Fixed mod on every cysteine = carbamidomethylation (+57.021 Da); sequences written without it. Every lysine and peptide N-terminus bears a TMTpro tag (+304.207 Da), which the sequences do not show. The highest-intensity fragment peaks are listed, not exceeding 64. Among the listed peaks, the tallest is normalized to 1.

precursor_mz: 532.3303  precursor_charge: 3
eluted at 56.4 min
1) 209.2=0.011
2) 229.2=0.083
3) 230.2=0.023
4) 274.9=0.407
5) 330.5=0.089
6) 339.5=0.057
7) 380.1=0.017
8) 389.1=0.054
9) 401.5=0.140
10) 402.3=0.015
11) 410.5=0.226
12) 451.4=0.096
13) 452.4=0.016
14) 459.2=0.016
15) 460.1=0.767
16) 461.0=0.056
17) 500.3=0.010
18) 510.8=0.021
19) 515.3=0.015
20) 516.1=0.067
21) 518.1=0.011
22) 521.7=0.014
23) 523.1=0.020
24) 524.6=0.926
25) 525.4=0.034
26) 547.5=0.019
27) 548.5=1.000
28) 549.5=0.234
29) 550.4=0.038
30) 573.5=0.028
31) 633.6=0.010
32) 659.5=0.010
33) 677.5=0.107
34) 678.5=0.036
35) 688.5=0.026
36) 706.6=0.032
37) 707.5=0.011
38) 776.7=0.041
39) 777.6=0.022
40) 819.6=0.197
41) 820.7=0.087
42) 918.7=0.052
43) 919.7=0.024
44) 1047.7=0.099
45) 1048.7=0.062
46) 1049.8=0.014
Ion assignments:
274.9 y2++
330.5 y3-H2O++
339.5 y3++
389.1 y4++
401.5 b5-H2O++
410.5 b5++
451.4 y1
452.4 y1 M+1
460.1 b6++
524.6 b7++
548.5 y2
549.5 y2 M+1
677.5 y3
678.5 y3 M+1
688.5 b4-H2O
706.6 b4
707.5 b4 M+1
776.7 y4
777.6 y4 M+1
819.6 b5
820.7 b5 M+1
918.7 b6
919.7 b6 M+1
1047.7 b7
1048.7 b7 M+1
Interpretation: LNSSIVEPK [high]
Modifications: only the fixed ones
Chemical formula: C59[13C]14H125N13[15N]4O21
Calculated monoisotopic mass: 1593.9587 Da
Mass error: +6.5 ppm

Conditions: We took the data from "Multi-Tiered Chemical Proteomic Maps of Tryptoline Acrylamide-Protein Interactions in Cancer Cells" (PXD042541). Biological source: Homo sapiens. The study maps protein targets of stereochemically defined, alkyne-tagged tryptoline acrylamide electrophiles (stereoprobes) in human cancer cells. It combines protein-directed and cysteine-directed activity-based protein profiling of compound-treated cells. Each run appears to combine several compound treatments in one multiplexed sample. Human cancer cells treated with alkynylated stereoprobes; labelled proteins enriched and analysed by multiplexed chemoproteomic LC-MS/MS on Orbitrap Fusion/Eclipse. Recorded for this sample: strain: Ramos; material: cells. Enzyme used for proteolysis: trypsin. Fragmentation technique: CID. Expect fragment mass errors of up to 0.5 m/z.